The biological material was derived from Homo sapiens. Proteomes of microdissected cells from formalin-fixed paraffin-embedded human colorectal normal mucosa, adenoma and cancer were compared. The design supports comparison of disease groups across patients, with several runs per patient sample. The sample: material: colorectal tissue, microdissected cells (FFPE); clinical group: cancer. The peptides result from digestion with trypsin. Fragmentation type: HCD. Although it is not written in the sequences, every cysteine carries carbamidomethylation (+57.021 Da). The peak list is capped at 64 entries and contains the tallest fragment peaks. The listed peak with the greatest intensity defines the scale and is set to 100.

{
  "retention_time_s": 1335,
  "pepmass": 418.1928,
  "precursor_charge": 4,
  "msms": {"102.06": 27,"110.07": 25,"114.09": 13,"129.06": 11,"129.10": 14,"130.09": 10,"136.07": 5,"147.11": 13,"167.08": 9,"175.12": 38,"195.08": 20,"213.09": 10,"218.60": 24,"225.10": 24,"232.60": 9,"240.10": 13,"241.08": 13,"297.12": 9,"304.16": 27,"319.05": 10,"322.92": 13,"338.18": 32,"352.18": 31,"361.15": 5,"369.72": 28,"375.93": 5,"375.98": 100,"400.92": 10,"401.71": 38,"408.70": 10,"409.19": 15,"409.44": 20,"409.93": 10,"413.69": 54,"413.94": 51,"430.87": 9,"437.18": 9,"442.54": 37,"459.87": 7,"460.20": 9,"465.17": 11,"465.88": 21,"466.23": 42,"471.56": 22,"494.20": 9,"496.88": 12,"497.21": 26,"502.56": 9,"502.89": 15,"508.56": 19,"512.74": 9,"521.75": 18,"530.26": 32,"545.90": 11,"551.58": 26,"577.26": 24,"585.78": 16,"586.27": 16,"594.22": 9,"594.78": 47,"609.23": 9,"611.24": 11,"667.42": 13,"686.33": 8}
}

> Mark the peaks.
102.06 -> Imm-E | 110.07 -> Imm-H | 175.12 -> y1+ | 225.10 -> int SH | 232.60 -> b4-H2O++ | 240.10 -> b2-H2O+ | 241.08 -> b2-NH3+ | 297.12 -> b5-H2O++ | 304.16 -> y2+ | 352.18 -> y5++ | 361.15 -> b6-H2O++ | 401.71 -> y6++ | 413.69 -> prec-H2O++++ | 413.94 -> prec-NH3++++ | 442.54 -> y10+++ | 465.17 -> b4-NH3+ | 466.23 -> y7++ | 471.56 -> y11+++ | 521.75 -> y8-NH3++ | 530.26 -> y8++ | 585.78 -> y9-H2O++ | 586.27 -> y9-NH3++ | 594.22 -> b5-NH3+ | 594.78 -> y9++ | 611.24 -> b5+ | 686.33 -> y5-NH3+

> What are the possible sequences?
QESHEQEVNREER (0.99)

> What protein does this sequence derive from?
Apolipoprotein B receptor (APOBR, Q0VD83), residues 160 to 172.

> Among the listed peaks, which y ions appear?
y1, y2, y5, y6, y7, y8, y9, y10 and y11.